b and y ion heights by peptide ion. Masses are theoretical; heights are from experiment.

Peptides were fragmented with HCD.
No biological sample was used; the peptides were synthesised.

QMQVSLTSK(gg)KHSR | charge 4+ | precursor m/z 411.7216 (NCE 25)
175.119	3	y1
200.109	1	y3 2+
260.106	4	b2
262.151	4	y2
319.846	8	y7 3+
357.540	4	y8 3+
385.225	4	y5 2+
386.551	13	y9 3+
388.165	9	b3
399.210	9	y3
419.574	5	y10 3+
428.741	28	y6 2+
462.260	2	y11 3+
479.265	100	y7 2+
487.233	7	b4
505.940	2	y12 3+
527.305	10	y4
535.807	42	y8 2+
574.265	5	b5
579.323	48	y9 2+
628.857	8	y10 2+
692.886	2	y11 2+
856.475	2	y6
957.522	1	y7

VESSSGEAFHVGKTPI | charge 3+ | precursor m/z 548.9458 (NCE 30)
132.102	3	y1
229.118	52	b2
229.155	100	y2
316.150	4	b3
330.202	16	y3
376.227	2	y7 2+
449.761	1	y8 2+
458.297	1	y4
485.279	3	y9 2+
515.319	9	y5
549.801	3	y10 2+
578.311	10	y11 2+
614.387	5	y6
621.828	12	y12 2+
665.344	11	y13 2+
708.859	46	y14 2+
751.446	7	y7
773.381	11	y15 2+
898.515	5	y8
969.552	4	y9
1031.443	1	b10
1155.616	2	y11
1242.648	1	y12

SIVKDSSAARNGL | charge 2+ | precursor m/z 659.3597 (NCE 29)
201.123	58	b2
300.192	16	b3
303.166	2	y3
428.287	2	b4
459.267	7	y4
508.280	4	b10 2+
509.767	76	y10 2+
530.305	8	y5
543.314	16	b5
559.302	78	y11 2+
565.302	6	b11 2+
593.812	7	b12 2+
601.342	12	y6
615.844	5	y12 2+
630.346	4	b6
688.374	16	y7
775.406	46	y8
890.433	100	y9
1015.553	2	b10
1018.528	45	y10
1117.596	23	y11

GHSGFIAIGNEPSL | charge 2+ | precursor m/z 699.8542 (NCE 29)
132.102	1	y1
195.088	4	b2
219.134	11	y2
282.120	2	b3
316.187	100	y3
392.211	1	b8 2+
445.229	3	y4
486.210	6	b5
542.265	4	b11 2+
599.294	14	b6
616.294	4	y6
670.331	18	b7
671.344	4	y13 2+
729.378	3	y7
783.415	22	b8
800.415	2	y8
840.436	4	b9
954.479	6	b10
1083.522	31	b11

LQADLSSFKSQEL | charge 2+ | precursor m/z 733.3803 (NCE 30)
132.102	6	y1
242.150	100	b2
313.187	24	b3
428.214	29	b4
541.298	7	b5
604.330	29	y5
628.330	5	b6
667.833	16	b12 2+
715.362	3	b7
751.398	14	y6
838.430	20	y7
925.463	49	y8
1038.547	16	y9
1153.573	21	y10
1224.611	58	y11
1334.659	4	b12